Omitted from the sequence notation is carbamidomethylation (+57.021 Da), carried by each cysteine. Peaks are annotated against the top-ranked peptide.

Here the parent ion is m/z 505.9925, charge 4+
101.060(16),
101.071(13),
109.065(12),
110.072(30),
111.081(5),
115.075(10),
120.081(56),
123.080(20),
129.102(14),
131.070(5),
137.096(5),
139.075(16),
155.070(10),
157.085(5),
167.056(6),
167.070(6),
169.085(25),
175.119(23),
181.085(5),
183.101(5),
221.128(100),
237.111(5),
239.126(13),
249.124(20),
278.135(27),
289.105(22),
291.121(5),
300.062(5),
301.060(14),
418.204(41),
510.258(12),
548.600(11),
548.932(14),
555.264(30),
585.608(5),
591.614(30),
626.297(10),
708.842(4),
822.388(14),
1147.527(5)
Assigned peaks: 221.128 = a2 | 120.081 = imm(F) | 418.204 = y4 | 555.264 = y5 | 591.614 = y16(3+) | 110.072 = imm(H) | 278.135 = y5(2+) | 175.119 = y1 | 249.124 = b2 | 548.932 = y15(3+) isotope | 822.388 = y15(2+) | 101.071 = imm(Q) | 510.258 = y14(3+) | 548.600 = y15(3+) | 626.297 = y6
Likeliest peptide: TFEDITRAFEGQAHGADR
Confidence: good, 90%
Chemical formula: C86H129N27O30 | Theoretical neutral mass: 2019.9399 Da | Share of listed intensity explained: 64% | Cleavages seen: 7 of 17 | Precursor neutral mass: 2019.941 Da

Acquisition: In terms of species, the sample is from Homo sapiens. Recorded for this sample: material: ejaculated spermatozoa. The proteins had been digested by trypsin. Ions fragmented via HCD.